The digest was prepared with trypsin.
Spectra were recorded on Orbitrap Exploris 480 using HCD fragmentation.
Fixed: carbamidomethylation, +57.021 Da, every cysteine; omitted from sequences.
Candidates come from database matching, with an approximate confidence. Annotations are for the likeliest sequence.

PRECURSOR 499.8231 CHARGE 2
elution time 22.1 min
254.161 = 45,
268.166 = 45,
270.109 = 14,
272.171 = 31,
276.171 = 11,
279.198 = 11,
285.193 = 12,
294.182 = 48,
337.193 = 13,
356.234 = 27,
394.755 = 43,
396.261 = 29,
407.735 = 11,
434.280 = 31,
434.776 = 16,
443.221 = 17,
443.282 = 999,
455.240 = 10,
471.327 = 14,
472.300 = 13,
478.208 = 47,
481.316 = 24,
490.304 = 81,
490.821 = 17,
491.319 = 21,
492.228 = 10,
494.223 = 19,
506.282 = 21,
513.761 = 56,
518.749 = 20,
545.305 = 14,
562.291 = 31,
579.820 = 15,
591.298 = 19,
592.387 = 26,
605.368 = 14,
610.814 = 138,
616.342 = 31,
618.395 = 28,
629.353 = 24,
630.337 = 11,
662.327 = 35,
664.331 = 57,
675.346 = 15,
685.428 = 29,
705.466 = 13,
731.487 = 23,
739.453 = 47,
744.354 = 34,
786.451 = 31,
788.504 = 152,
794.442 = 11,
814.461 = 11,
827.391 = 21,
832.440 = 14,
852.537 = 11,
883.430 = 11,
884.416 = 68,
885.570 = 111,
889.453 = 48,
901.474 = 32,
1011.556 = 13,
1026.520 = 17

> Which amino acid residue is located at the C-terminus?
K, that is, lysine.

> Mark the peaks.
* 443.282 = y8++
* 788.504 = y7
* 490.304 = y4
* 294.182 = y2
* 268.166 = b3
* 394.755 = y7++
* 396.261 = PGLK internal
* 618.395 = y5
* 592.387 = PGLKPV internal
* 731.487 = y6
* 490.821 = parent-H2O++
* 705.466 = b7
* 852.537 = b8
* 276.171 = y2-H2O

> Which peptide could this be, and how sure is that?
IPGLKPVFK [0.99]
Probably mixed in: FGAPPHGGIALGMDR, charge 3, m/z 499.25; its peaks: y4 478.208, y6 662.327, y8 832.440, y9 889.453, y10 1026.520